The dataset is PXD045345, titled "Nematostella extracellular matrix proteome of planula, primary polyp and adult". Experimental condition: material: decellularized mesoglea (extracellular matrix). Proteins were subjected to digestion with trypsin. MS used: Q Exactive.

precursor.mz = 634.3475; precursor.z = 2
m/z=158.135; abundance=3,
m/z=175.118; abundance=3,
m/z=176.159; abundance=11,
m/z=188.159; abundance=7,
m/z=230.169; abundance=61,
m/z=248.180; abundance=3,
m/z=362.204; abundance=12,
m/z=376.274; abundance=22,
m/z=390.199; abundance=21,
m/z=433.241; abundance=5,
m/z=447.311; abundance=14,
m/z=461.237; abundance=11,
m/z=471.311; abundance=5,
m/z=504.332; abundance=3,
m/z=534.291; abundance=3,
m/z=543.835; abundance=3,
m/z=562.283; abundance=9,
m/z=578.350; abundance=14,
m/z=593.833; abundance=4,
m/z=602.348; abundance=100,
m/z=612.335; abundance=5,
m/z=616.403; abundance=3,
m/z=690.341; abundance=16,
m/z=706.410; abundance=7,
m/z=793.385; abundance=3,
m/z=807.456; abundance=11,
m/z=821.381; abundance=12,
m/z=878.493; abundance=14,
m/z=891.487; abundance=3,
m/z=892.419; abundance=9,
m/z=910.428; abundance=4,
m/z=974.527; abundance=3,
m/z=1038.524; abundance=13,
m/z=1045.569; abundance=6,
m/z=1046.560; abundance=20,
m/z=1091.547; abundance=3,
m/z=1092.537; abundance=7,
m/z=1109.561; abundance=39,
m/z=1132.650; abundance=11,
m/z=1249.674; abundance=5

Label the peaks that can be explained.
y1 +K(+229.16) 376.274
y2 +A 447.311
y3 +M 578.350
y4 +Q 706.410
y5 +T 807.456
y6 +A 878.493
b1 +(+229.16)-C(+57.02) 390.199
b2 +A 461.237
b3 +T 562.283
b4 +Q 690.341
b5 +M 821.381
b6 +A 892.419
a1 362.204
a2 433.241
a3 534.291
a5 793.385
tag ion 230.169

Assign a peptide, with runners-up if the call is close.
(+229.16)-C(+57.02)ATQMAK(+229.16)
Assignment confidence: very high, 99%
Competing matches: none

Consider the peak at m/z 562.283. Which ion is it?
For m/z 562.283, the assignment is b3: the first 3 residues (CAT), charge 1+.